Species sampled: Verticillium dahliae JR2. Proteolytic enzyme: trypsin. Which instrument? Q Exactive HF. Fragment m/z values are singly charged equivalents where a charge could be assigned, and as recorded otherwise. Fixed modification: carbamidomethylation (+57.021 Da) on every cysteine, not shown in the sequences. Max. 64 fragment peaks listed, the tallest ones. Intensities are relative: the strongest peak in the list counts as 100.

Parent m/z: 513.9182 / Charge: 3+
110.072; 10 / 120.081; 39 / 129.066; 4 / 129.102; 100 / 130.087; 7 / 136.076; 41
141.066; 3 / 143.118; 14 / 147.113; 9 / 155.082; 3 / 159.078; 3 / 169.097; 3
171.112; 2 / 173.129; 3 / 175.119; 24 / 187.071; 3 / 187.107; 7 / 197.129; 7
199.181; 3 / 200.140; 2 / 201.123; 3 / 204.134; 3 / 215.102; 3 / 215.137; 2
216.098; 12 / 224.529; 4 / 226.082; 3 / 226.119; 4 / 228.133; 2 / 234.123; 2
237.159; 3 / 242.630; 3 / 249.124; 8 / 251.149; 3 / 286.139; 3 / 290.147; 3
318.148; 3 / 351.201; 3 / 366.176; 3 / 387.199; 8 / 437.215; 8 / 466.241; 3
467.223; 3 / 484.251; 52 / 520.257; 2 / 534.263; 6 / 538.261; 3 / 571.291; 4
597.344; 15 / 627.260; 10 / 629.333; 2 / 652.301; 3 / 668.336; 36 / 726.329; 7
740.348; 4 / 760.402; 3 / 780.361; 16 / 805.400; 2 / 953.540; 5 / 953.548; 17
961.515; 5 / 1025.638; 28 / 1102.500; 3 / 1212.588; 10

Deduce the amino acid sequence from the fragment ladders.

The precursor appears at m/z 513.9182 with charge 3+; its neutral mass is 1538.733 Da.

y ladder, read from the C-terminal end, beginning with water plus a proton (19.018):
y1 175.119: +156.101 = R
y2 290.147: +115.028 = D
y3 387.199: +97.052 = P
y4 484.251: +97.052 = P
y5 597.344: +113.093 = L/I
y6 760.402: +163.058 = Y
Beyond the last y ion, up to the whole peptide (MH+): 779.34 = an unassigned stretch

b series (read from the N-terminus; start 1.007, a proton):
b2 251.149: +250.142 = possibly H + L/I
b3 366.176: +115.027 = D
b4 437.215: +71.039 = A
b5 538.261: +101.046 = T
b6 652.301: +114.040 = N
b7 780.361: +128.060 = Q

That gives <gap 250.142>DATNQYLPPDR; these steps do not settle the rest. L stands for leucine or isoleucine, which have the same mass.

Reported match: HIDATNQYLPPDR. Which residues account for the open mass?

The gap of 250.142 is HI, calculated 250.143.
Calculated mass 1538.748 Da; observed 1538.733 Da.

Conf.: 90%
Labelled peaks:
110.07,H immonium
136.08,Y immonium
175.12,y1
242.63,y4²⁺
251.15,b2
290.15,y2
318.15,b6-NH3²⁺
366.18,b3
387.20,y3
437.22,b4
466.24,y4-H2O
467.22,y4-NH3
484.25,y4
520.26,b5-H2O
538.26,b5
597.34,y5
652.30,b6
760.40,y6
780.36,b7